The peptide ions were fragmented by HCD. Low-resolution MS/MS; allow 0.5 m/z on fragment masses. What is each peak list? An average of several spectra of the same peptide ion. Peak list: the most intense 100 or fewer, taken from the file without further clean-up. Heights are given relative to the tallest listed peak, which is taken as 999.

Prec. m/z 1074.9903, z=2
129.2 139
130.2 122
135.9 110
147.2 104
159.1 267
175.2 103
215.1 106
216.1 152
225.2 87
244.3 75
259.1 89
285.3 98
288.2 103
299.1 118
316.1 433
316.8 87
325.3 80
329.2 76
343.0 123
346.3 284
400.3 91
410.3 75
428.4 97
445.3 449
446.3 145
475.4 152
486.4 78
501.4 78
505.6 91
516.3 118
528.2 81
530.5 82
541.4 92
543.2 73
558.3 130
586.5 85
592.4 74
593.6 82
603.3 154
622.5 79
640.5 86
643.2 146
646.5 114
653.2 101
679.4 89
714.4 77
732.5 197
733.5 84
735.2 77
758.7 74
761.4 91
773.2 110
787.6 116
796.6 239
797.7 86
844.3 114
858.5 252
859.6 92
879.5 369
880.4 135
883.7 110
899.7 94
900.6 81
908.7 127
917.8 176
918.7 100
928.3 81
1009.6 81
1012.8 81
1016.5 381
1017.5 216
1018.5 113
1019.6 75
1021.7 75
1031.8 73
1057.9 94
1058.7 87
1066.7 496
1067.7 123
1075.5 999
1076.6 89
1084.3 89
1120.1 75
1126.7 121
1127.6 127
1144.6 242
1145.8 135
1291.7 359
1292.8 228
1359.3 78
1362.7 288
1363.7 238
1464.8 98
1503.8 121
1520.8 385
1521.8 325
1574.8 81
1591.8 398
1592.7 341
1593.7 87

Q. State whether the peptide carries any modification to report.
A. Nope.

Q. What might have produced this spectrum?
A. {"WEEIAGTAFQHFEQEGNR": "very strong, 99%"}

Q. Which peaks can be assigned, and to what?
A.
y1+ 175.2
a2+ 288.2
b2+ 316.1
y3-NH3+ 329.2
y3+ 346.3
b3+ 445.3
b3+ isotope 446.3
y4+ 475.4
b4+ 558.3
y5+ 603.3
y10++ 646.5
y6-H2O+ 714.4
y6+ or y12++ 732.5
y14++ 796.6
b8+ 858.5
b8+ isotope 859.6
y7+ 879.5
y7+ isotope 880.4
y16++ 917.8
y8+ 1016.5
y8+ isotope 1017.5
y9-NH3+ 1127.6
y9+ 1144.6
y9+ isotope 1145.8
y10+ 1291.7
y10+ isotope 1292.8
y11+ 1362.7
y11+ isotope 1363.7
y13+ 1520.8
y13+ isotope 1521.8
y14-NH3+ 1574.8
y14+ 1591.8
y14+ isotope 1592.7